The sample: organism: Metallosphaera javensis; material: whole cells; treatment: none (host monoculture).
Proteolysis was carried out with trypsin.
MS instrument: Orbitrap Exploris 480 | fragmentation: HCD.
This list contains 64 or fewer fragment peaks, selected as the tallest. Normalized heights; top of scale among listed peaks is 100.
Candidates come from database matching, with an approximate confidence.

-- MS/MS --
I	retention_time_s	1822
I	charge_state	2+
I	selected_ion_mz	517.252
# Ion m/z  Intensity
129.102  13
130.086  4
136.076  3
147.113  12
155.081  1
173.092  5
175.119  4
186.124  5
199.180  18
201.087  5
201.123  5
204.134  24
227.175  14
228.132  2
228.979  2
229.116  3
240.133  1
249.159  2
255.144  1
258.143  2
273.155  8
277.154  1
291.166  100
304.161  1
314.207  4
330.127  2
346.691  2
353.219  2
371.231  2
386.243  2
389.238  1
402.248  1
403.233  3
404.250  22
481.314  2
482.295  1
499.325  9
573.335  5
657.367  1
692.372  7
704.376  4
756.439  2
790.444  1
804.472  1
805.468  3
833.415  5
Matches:
  AEEMGLVER (0.90)
Monoisotopic mass: 1032.4910 Da
Explained intensity: 10%
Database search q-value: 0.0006
Fragment annotation: 573.335 y5 | 173.092 a2 | 201.087 b2 | 833.415 y7 | 704.376 y6 | 175.119 y1 | 403.233 y3 | 330.127 b3 | 304.161 y2